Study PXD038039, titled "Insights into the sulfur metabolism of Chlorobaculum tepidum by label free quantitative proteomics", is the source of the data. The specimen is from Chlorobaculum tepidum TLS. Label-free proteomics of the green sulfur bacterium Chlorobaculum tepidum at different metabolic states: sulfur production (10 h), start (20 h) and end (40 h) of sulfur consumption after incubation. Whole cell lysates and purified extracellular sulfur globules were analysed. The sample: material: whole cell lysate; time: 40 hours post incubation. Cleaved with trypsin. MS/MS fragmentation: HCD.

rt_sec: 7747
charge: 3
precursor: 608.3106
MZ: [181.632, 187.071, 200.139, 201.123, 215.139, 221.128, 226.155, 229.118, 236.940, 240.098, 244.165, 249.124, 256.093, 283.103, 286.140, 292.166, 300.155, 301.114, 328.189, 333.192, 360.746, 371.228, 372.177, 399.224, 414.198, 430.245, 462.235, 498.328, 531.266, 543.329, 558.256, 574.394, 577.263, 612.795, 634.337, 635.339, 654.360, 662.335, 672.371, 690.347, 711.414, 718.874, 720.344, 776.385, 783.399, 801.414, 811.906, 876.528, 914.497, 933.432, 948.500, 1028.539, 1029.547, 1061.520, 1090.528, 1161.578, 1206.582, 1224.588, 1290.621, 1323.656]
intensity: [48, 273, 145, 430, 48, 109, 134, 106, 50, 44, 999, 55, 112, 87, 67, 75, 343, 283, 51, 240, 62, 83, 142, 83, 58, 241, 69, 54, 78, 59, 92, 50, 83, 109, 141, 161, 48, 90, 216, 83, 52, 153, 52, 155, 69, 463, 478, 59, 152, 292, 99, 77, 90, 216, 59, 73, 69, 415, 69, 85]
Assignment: TVADLVYKNELDEWK
Confidence: 99%
Molecular formula: C83H127N19O27; Calculated mass: 1821.9149 Da; Precursor mass error: -2.7 ppm; Backbone bonds with an ion: 11 of 14; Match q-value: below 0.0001; Organism: Chlorobaculum tepidum; Observed mass: 1821.910 Da; Order not shown by the fragments: T1-V2, N9-E10, W14-K15
Annotation: 201.123 b2, 229.118 DL internal, 244.165 a3, 286.140 VAD internal, 292.166 YK internal, 300.155 ADL internal, 328.189 DLV internal, 333.192 y2, 399.224 VADL internal, 462.235 y3, 531.266 y8++, 577.263 y4, 612.795 y9++, 662.335 y10++, 690.347 y5, 718.874 y11++, 776.385 y12++, 811.906 y13++, 933.432 y7, 1061.520 y8, 1206.582 y9-H2O, 1224.588 y9, 1323.656 y10
Probably mixed in: DANLEELWPK/2 at m/z 607.81, with 187.071 b2, 301.114 b3, 414.198 b4, 430.245 y3, 543.329 y4, 672.371 y5, 801.414 y6, 914.497 y7, 1028.539 y8